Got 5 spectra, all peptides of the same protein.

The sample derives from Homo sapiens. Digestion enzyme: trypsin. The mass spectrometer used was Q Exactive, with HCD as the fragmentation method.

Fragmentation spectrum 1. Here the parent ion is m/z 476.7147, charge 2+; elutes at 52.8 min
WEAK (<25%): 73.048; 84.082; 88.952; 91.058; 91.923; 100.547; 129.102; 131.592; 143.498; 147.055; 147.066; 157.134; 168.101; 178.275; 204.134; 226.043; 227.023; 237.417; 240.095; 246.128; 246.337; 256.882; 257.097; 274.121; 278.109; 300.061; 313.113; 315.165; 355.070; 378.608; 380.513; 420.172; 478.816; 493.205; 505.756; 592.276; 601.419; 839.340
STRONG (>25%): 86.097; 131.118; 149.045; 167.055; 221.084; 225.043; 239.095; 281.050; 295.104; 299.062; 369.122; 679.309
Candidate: LC(+57.02)SVC(+57.02)EGK
Probability correct: 99%
Fragment assignments:
86.10 → imm(L/I)
679.31 → y6
493.21 → y4
839.34 → y7
274.12 → b2
420.17 → y7^2
315.17 → y3-H2O
204.13 → y2
129.10 → y1-H2O
592.28 → y5
246.13 → a2
84.08 → imm(K-NH3)

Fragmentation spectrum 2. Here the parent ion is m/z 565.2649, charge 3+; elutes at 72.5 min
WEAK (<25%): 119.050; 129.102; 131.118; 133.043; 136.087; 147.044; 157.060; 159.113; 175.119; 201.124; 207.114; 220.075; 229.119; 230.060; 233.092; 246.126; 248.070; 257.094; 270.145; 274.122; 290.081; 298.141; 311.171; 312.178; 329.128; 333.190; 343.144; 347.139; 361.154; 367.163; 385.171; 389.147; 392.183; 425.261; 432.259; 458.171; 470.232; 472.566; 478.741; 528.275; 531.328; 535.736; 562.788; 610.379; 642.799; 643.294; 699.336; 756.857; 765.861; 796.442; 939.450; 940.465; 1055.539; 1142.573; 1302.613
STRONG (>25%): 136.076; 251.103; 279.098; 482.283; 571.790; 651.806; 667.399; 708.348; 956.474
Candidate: YDLC(+57.02)SVC(+57.02)EGKGLHR
Probability correct: 99%
Fragment assignments:
136.08 → imm(Y)
651.81 → y11^2
571.79 → y10^2
279.10 → b2
956.47 → y8
251.10 → a2
482.28 → y4
708.35 → y12^2
667.40 → y6
478.74 → y8^2
765.86 → y13^2
175.12 → y1
1142.57 → y10
796.44 → y7
133.04 → imm(C(cam))
201.12 → internal DL-CO
1055.54 → y9
643.29 → y11-NH3^2
528.28 → y9^2
329.13 → internal C(+57.02)SV-H2O
312.18 → y2
248.07 → internal C(+57.02)S
274.12 → internal LC(+57.02)
347.14 → internal C(+57.02)SV
562.79 → y10-H2O^2
290.08 → internal C(+57.02)E
361.15 → internal LC(+57.02)S
610.38 → y5
220.08 → internal C(+57.02)S-CO
642.80 → y11-H2O^2
392.18 → b3
389.15 → internal DLC(+57.02)
343.14 → internal LC(+57.02)S-H2O
756.86 → y13-H2O^2
939.45 → y8-NH3
246.13 → internal LC(+57.02)-CO
229.12 → internal DL
425.26 → y3
230.06 → internal C(+57.02)S-H2O
1302.61 → y11
470.23 → y8-NH3^2
699.34 → y12-H2O^2
472.57 → y12^3

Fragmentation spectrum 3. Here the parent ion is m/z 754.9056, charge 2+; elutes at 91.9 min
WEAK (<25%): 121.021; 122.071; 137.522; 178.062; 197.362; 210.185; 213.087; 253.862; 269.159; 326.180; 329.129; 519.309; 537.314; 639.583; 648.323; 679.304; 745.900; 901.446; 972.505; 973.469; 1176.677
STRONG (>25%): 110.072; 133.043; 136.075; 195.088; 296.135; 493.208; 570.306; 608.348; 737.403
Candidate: GHTKLAFPSPFGHL
Probability correct: 99%
Fragment assignments:
195.09 → b2
296.14 → b3
570.31 → y5
110.07 → imm(H)
608.35 → b6
737.40 → b7-H2O
269.16 → y2
537.31 → b5
326.18 → y3
745.90 → parent-H2O^2
972.51 → y9
901.45 → y8
519.31 → b5-H2O

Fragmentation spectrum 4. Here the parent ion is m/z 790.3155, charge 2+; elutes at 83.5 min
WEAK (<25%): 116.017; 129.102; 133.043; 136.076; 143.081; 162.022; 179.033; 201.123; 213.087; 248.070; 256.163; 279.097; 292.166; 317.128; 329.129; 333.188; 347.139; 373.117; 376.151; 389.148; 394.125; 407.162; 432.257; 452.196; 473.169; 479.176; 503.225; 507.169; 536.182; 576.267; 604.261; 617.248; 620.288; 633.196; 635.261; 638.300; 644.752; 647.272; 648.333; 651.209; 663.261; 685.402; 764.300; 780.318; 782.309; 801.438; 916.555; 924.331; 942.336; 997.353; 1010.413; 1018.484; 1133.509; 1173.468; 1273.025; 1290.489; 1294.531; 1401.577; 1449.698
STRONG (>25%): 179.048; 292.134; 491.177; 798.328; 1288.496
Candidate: YKC(+57.02)SVC(+57.02)PDYDLC(+57.02)
Probability correct: 99%
Fragment assignments:
179.05 → y1
491.18 → internal PDYD
292.13 → y2
798.33 → b6
1288.50 → b10
133.04 → imm(C(cam))
782.31 → y6
604.26 → internal PDYDL
347.14 → internal C(+57.02)SV
213.09 → internal PD
329.13 → internal C(+57.02)SV-H2O
136.08 → imm(Y)
638.30 → b5
764.30 → y6-H2O
452.20 → b3
507.17 → internal C(+57.02)SVC(+57.02)
942.34 → y7
373.12 → internal C(+57.02)PD
292.17 → b2
1401.58 → b11
1010.41 → b8
279.10 → internal DY
644.75 → b10^2
780.32 → b6-H2O
376.15 → internal PDY
620.29 → b5-H2O
536.18 → internal C(+57.02)PDY
389.15 → y3-H2O
248.07 → internal C(+57.02)S
1173.47 → b9
407.16 → y3
394.13 → internal DYD
924.33 → y7-H2O

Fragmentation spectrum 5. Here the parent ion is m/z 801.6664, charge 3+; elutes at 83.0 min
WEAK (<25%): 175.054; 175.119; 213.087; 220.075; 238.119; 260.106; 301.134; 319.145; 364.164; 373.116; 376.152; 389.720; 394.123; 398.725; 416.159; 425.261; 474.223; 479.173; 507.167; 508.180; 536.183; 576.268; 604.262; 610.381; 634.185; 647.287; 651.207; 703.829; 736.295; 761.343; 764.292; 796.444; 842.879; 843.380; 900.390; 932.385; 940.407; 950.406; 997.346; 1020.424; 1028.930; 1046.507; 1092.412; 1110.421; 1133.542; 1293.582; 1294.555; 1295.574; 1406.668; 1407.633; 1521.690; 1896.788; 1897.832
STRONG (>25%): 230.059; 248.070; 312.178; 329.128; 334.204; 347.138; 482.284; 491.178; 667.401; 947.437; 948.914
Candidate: C(+57.02)SVC(+57.02)PDYDLC(+57.02)SVC(+47.98)EGKGLHR
Probability correct: 90%
Fragment assignments:
482.28 → y4
667.40 → y6
329.13 → b3-H2O
947.44 → y8
948.91 → y16^2
347.14 → b3
248.07 → b2
312.18 → y2
491.18 → internal PDYD
334.20 → y6^2
230.06 → b2-H2O
796.44 → y7
175.12 → y1
220.08 → a2
1028.93 → y17^2
474.22 → y8^2
764.29 → internal PDYDLC(+57.02)
1133.54 → y10
507.17 → b4
604.26 → internal PDYDL
610.38 → y5
373.12 → internal C(+57.02)PD
425.26 → y3
843.38 → y14^2 13C
997.35 → b8
479.17 → a4
213.09 → internal PD
260.11 → internal VC(+57.02)
703.83 → y12^2
319.15 → a3
1020.42 → y17-NH3^2
842.88 → y14^2
398.73 → y7^2
940.41 → y16-NH3^2
647.29 → y11^2
1110.42 → b9
1092.41 → b9-H2O
536.18 → internal C(+57.02)PDY
1046.51 → y9
389.72 → y7-H2O^2
900.39 → y15^2
1521.69 → y13
376.15 → internal PDY
761.34 → y13^2
394.12 → internal DYD

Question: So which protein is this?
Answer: Sequestosome-1 (SQSTM1, Q13501).

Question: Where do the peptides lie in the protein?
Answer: YKCSVCPDYDLC (140-151), CSVCPDYDLCSVCEGKGLHR (142-161), YDLCSVCEGKGLHR (148-161), LCSVCEGK (150-157), GHTKLAFPSPFGHL (162-175).

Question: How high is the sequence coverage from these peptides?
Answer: 36 of 440 residues (8%).